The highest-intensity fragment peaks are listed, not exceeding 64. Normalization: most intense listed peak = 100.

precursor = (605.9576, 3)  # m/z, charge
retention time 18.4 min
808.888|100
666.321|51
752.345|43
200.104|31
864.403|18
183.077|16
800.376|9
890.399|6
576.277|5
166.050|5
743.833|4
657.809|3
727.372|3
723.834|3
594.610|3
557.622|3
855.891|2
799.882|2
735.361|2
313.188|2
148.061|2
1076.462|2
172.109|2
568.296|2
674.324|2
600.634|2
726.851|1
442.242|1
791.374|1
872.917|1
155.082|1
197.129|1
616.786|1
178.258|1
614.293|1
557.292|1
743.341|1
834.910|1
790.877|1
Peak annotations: y1 = 148.061, a2 = 172.109, b2-NH3 = 183.077, b2 = 200.104, b3 = 313.188, int DVRA = 442.242, y10²⁺ = 616.786, y11-NH3²⁺ = 657.809, y11²⁺ = 666.321, y5 = 674.324, y12²⁺ = 723.834, y13-H2O²⁺ = 743.341, y13-NH3²⁺ = 743.833, y13²⁺ = 752.345, y14-H2O²⁺ = 799.882, y14-NH3²⁺ = 800.376, y14²⁺ = 808.888, b15²⁺ = 834.910, y15-NH3²⁺ = 864.403, y15²⁺ = 872.917, y7 = 890.399, y9 = 1076.462
Possible sequences:
* AQLGDVRADSERQNQE (confidence 99%)
Mods: none; Chemical formula: C71H118N26O30; Calculated mass: 1814.8507 Da; Precursor error: +0.1 ppm; Matched intensity: 89%; Backbone bonds with an ion: 10 of 15; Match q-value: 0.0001; Taxon: Homo sapiens; Neutral mass: 1814.851 Da; Residues the ladder does not order: A8-D9, S10-E11, R12-Q15

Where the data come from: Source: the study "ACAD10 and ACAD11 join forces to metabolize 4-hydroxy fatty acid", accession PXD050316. Sample organism: Homo sapiens. The study examines how ACAD10 and ACAD11 metabolize 4-hydroxy fatty acids and how ACAD10 is internally cleaved during maturation. This dataset contains proteomic analysis of HA-tagged ACAD10 pulled down from HepG2 cells, used to map the internal cleavage site of ACAD10 by searching with trypsin or GluC (semi-specific) digestion settings. Sample conditions: material: cell lysate affinity pull-down; extract: anti-HA pull-down. Proteolytic enzyme: Glu-C. Fragmentation by HCD; spectra measured on Orbitrap Fusion Lumos.